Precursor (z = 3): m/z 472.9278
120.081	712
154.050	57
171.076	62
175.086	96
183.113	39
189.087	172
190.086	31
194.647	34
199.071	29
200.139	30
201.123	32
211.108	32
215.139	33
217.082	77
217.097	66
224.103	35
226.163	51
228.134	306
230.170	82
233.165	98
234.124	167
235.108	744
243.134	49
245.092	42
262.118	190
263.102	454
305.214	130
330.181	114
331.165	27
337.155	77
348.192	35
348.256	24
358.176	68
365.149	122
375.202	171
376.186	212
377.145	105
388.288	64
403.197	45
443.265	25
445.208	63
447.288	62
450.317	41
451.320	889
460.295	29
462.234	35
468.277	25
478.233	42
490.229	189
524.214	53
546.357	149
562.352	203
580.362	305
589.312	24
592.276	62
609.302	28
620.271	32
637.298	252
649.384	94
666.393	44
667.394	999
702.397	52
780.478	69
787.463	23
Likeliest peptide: DFINFISEK[TMTpro], probability 0.99
Formula: C60[13C]7H102N12[15N]2O19; Precursor mass error: -0.4 ppm; Explained intensity: 78%; Bonds covered: 7 of 8; From protein: Thioredoxin-related transmembrane protein 1 (Tmx1, A0A8I6A1Z5); Position in protein: 192-200
Annotated peaks:
120.081	712 <Imm-F>
154.050	57 <unassigned>
171.076	62 <unassigned>
175.086	96 <unassigned>
183.113	39 <internal IS-18>
189.087	172 <internal SE-28>
190.086	31 <unassigned>
194.647	34 <unassigned>
199.071	29 <internal SE-18>
200.139	30 <internal IN-28>
201.123	32 <internal IS>
211.108	32 <unassigned>
215.139	33 <unassigned>
217.082	77 <internal SE>
217.097	66 <unassigned>
224.103	35 <unassigned>
226.163	51 <y(1)^2>
228.134	306 <internal IN>
230.170	82 <unassigned>
233.165	98 <unassigned>
234.124	167 <internal NF-28>
235.108	744 <a(2)>
243.134	49 <unassigned>
245.092	42 <b(2)-18>
262.118	190 <internal NF>
263.102	454 <b(2)>
305.214	130 <cleaved tag>
330.181	114 <unassigned>
331.165	27 <unassigned>
337.155	77 <unassigned>
348.192	35 <a(3)>
348.256	24 <unassigned>
358.176	68 <b(3)-18>
365.149	122 <unassigned>
375.202	171 <internal FIN>
376.186	212 <b(3)>
377.145	105 <unassigned>
388.288	64 <unassigned>
403.197	45 <unassigned>
443.265	25 <unassigned>
445.208	63 <unassigned>
447.288	62 <unassigned>
450.317	41 <unassigned>
451.320	889 <y(1)>
460.295	29 <unassigned>
462.234	35 <a(4)>
468.277	25 <unassigned>
478.233	42 <unassigned>
490.229	189 <b(4)>
524.214	53 <unassigned>
546.357	149 <unassigned>
562.352	203 <y(2)-18>
580.362	305 <y(2)>
589.312	24 <unassigned>
592.276	62 <unassigned>
609.302	28 <a(5)>
620.271	32 <b(5)-17>
637.298	252 <b(5)>
649.384	94 <y(3)-18>
666.393	44 <unassigned>
667.394	999 <y(3)>
702.397	52 <unassigned>
780.478	69 <y(4)>
787.463	23 <unassigned>

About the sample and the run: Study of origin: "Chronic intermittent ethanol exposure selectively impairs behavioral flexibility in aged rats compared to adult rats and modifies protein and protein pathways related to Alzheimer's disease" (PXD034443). The material is from Rattus norvegicus. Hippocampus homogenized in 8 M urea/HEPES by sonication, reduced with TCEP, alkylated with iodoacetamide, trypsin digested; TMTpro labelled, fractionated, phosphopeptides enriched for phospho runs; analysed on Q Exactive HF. Experimental condition: material: hippocampus; time: young adult (8 weeks old at start); tmt mix: ethanol gavage and water gavage rats; fraction: 24. The digestion used trypsin. What were the spectra measured on? Q Exactive HF.